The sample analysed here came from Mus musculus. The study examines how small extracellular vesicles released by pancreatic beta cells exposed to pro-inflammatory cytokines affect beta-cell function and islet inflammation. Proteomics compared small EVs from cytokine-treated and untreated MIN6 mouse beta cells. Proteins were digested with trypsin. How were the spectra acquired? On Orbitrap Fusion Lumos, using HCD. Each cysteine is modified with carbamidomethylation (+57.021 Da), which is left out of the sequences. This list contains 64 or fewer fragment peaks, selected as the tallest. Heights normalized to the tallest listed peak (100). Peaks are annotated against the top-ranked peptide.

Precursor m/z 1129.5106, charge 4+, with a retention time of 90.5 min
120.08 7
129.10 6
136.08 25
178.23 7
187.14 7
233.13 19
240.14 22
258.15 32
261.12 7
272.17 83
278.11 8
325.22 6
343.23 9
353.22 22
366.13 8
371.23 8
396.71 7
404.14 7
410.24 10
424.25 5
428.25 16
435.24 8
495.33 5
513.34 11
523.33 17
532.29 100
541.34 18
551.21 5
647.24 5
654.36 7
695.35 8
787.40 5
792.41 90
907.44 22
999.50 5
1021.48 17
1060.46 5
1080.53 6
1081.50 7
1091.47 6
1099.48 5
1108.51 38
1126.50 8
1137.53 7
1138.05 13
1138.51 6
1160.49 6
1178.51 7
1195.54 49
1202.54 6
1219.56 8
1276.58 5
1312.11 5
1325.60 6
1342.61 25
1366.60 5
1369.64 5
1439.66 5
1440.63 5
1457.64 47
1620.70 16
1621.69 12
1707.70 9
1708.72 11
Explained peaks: 272.17: y2 +PR, 435.24: y3 +Y, 532.29: y4 +P, 695.35: y5 +Y, 792.41: y6 +P, 396.71: y6^2+, 907.44: y7 +D, 1021.48: y8 +N, 1108.51: y9 +S, 1195.54: y10 +S, 1342.61: y11 +F, 1457.64: y12 +D, 1620.70: y13 +Y, 1178.51: y20^2+, 258.15: b3 +GVT, 371.23: b4 +I, 428.25: b5 +G, 541.34: b6 +I, 787.40: b8 +MD, 1080.53: b20^2+, 1137.53: b21^2+ +N, 1091.47: y9-17, 1325.60: y11-17, 1440.63: y12-17, 240.14: b3-18, 353.22: b4-18, 410.24: b5-18, 523.33: b6-18, 654.36: b7-18, 1439.66: b27-17^2+, 129.10: a2, 343.23: a4, 513.34: a6, 233.13: internal PY-28, 261.12: internal PY, 278.11: internal YN, 366.13: internal SYD, 404.14: internal SSND, 120.08: immonium F, 136.08: immonium Y
Match: GVTIGIMDDGIDYLHPDLAYNYNADASYDFSSNDPYPYPR (very strong, 99%)
Calculated monoisotopic mass: 4513.9961 Da
Explained intensity: 84%
Bond coverage: 19 of 39
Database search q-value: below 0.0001
Protein's organism: Mus musculus
Observed mass: 4514.013 Da